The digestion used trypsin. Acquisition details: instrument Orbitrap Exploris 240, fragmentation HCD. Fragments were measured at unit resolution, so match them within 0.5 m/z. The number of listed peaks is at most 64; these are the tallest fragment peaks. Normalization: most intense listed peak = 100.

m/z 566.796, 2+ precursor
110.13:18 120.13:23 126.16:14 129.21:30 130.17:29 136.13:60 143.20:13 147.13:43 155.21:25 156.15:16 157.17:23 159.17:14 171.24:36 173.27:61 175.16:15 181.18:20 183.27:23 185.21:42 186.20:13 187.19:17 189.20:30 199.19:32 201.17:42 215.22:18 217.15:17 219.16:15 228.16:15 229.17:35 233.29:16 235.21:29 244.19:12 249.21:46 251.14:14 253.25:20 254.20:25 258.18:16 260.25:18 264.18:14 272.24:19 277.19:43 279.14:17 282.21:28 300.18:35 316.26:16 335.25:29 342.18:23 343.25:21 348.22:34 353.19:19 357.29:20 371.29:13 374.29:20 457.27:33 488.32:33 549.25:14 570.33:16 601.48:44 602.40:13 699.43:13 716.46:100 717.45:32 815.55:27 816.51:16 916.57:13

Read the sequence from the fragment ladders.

Charge 2+ and m/z 566.796 put the neutral mass of the precursor at 1131.577 Da.

y series (read from the C-terminus; start 19.018, water plus a proton):
y1 147.13: +128.11 = K/Q
y2 260.25: +113.12 = L/I
y3 374.29: +114.04 = N
y4 488.32: +114.03 = N
y5 601.48: +113.16 = L/I
y6 716.46: +114.98 = D
y7 815.55: +99.09 = V
y8 916.57: +101.02 = T
Final y -> MH+: 216.01 = a gap (could be C + L/I, or D + T, or E + S, in either order)

These steps get as far as [gap 216.01]TVDLNNL(K/Q), leaving the gaps open. Any L could be I.

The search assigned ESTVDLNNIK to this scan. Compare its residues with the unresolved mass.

216.01 = ES (calculated 216.075)
The peptide's calculated mass is 1131.577 Da.

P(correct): 99%
Fragment annotation: 147.13 -> y1+ | 260.25 -> y2+ | 374.29 -> y3+ | 488.32 -> y4+ | 601.48 -> y5+ | 716.46 -> y6+ | 815.55 -> y7+ | 916.57 -> y8+ | 217.15 -> b2+ | 129.21 -> y1-H2O+ | 357.29 -> y3-NH3+ | 699.43 -> y6-NH3+ | 199.19 -> b2-H2O+ | 300.18 -> b3-H2O+ | 189.20 -> a2+ | 602.40 -> y5+ isotope | 717.45 -> y6+ isotope | 816.51 -> y7+ isotope